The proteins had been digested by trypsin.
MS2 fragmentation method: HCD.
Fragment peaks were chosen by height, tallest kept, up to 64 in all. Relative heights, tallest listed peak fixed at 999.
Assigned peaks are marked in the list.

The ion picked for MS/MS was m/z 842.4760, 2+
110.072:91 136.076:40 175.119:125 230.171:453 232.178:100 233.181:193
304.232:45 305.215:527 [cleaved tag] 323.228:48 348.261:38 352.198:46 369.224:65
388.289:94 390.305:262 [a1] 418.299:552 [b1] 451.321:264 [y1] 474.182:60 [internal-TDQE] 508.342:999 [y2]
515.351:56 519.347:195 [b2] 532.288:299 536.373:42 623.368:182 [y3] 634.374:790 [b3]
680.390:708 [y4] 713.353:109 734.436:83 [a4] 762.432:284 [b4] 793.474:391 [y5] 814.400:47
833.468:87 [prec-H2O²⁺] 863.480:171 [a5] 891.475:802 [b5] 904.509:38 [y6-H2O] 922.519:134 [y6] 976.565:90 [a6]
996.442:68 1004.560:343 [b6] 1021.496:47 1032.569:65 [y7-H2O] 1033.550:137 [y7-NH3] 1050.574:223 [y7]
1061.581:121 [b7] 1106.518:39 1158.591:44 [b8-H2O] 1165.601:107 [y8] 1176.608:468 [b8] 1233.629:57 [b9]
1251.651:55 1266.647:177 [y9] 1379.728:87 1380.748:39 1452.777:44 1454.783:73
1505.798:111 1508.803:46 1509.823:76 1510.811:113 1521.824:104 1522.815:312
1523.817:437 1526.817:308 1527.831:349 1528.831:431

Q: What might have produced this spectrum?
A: (tmtpro)-LTDQEIGDGK(tmtpro) (99%)

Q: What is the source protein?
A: Brefeldin A-inhibited guanine nucleotide-exchange protein 2 (ARFGEF2, Q9Y6D5), residues 596 to 605.

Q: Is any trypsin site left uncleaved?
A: Zero.